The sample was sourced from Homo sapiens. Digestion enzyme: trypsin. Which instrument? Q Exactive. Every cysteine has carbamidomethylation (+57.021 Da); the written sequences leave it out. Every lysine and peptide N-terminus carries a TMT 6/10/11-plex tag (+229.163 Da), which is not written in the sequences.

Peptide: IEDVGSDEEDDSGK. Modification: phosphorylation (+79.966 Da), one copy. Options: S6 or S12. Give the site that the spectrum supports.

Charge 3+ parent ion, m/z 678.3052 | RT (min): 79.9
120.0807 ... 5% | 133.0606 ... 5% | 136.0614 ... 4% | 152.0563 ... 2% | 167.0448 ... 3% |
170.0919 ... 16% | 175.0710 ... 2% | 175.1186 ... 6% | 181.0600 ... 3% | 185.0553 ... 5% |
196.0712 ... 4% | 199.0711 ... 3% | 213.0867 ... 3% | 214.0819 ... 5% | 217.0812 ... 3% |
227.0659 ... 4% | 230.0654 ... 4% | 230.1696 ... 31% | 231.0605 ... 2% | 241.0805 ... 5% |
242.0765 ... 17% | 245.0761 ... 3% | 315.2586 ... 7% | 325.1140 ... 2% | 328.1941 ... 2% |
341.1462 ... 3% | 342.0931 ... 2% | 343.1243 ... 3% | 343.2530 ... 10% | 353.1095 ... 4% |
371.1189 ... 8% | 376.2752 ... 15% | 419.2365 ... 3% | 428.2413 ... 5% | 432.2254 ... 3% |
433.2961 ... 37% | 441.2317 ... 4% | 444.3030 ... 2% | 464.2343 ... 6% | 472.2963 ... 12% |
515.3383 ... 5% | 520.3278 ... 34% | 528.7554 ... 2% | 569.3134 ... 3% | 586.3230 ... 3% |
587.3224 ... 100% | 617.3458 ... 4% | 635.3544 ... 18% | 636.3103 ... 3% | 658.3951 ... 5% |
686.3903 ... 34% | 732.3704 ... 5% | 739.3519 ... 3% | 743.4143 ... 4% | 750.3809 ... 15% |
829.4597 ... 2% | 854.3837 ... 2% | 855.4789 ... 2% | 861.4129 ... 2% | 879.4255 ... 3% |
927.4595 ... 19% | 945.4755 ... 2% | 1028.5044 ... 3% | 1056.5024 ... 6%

The modification is placed on S6, which gives IEDVGS[Phospho]DEEDDSGK. The modification must be on S6, not on S12, to fit y3 at 520.3278, y4 at 635.3544 and y5 at 750.3809.

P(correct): 0.99
Peak labels: internal ED-CO 217.0812; internal ED-H2O 227.0659; tag ion 230.1696; internal DD 231.0605; internal ED 245.0761; a1 315.2586; b1 343.2530; y1 376.2752; y2 433.2961; a2 444.3030; b2 472.2963; y3 520.3278; b3-H2O 569.3134; b3 587.3224; y4-H2O 617.3458; y4 635.3544; a4 658.3951; b4 686.3903; y5-H2O 732.3704; b5 743.4143; y5 750.3809; y6-H2O 861.4129; y6 879.4255; b7-H3PO4 927.4595; b8-H3PO4 1056.5024